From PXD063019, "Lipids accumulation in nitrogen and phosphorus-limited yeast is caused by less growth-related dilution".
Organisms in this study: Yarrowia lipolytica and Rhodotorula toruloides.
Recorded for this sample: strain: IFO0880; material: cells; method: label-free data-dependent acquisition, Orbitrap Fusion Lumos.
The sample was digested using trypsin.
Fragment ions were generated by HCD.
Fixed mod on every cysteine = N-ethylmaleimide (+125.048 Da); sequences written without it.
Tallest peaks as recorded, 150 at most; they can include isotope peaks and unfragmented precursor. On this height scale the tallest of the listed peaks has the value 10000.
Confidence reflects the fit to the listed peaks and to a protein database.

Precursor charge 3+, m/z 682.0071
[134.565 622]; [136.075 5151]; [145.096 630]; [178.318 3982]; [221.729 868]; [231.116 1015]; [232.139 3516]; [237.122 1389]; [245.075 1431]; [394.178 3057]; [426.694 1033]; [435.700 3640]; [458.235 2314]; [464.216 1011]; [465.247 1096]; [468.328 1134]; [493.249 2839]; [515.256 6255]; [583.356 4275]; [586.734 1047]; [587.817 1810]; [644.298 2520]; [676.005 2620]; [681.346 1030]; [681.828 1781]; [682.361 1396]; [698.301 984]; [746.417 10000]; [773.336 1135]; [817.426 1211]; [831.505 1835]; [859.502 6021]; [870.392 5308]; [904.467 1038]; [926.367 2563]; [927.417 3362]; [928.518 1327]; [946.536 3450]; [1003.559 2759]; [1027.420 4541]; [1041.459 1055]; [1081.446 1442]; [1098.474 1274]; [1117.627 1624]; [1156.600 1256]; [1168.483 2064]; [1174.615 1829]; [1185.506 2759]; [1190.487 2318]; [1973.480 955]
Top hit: RVVLDYLSGNGPEEGPEGR (confidence 0.99)
Elemental formula: C87H138N26O31
Calculated mass: 2043.0021 Da
Error: -1.3 ppm
Intensity explained: 69%
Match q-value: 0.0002
Observed mass: 2042.999 Da
Residues whose order the peaks leave open: R1-L4, P16-E17, G18-R19
Peak identities: 136.08: Imm-Y; 232.14: y2; 426.69: y8-18^2+; 435.70: y8^2+; 458.24: y4; 464.22: y9^2+; 468.33: b4; 515.26: y5; 583.36: b5; 587.82: b11^2+; 644.30: y6; 676.01: parent-18^3+; 746.42: b6; 773.34: y7; 831.51: a7; 859.50: b7; 870.39: y8; 927.42: y9; 928.52: b8-18; 946.54: b8; 1003.56: b9; 1041.46: y10; 1081.45: y11-17; 1098.47: y11; 1156.60: b11-18; 1168.48: y12-17; 1174.62: b11; 1185.51: y12